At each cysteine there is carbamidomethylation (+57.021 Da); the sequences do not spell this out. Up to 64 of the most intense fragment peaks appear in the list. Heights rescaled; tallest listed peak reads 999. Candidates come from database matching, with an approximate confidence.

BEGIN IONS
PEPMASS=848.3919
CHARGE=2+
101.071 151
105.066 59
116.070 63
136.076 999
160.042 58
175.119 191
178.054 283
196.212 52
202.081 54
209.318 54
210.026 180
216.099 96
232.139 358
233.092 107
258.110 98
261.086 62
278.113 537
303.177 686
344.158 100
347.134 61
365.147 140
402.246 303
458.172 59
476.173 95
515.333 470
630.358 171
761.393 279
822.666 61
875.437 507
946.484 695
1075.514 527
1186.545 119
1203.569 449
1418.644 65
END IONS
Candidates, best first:
* YNSQQEANMDLVAGR, probability 99%
Modified residues: none
Explained intensity: 88%
Bond coverage: 13 of 14
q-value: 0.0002
Precursor neutral mass: 1694.769 Da
Residues the ladder does not order: Y1-N2
Fragment annotation: 175.119 y1 | 232.139 y2 | 303.177 y3 | 402.246 y4 | 515.333 y5 | 630.358 y6 | 761.393 y7 | 875.437 y8 | 946.484 y9 | 1075.514 y10 | 1203.569 y11 | 1418.644 y13 | 278.113 b2 | 365.147 b3 | 1186.545 y11-NH3 | 261.086 b2-NH3 | 347.134 b3-H2O | 476.173 b4-NH3 | 202.081 int(NS) | 216.099 int(SQ) | 258.110 int(QE) | 344.158 int(SQQ) | 101.071 immonium Q | 136.076 immonium Y

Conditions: Digestion of the proteins employed trypsin. Note that the instrument was Orbitrap Fusion. Fragments with a clear isotope pattern were recalculated as singly charged ions.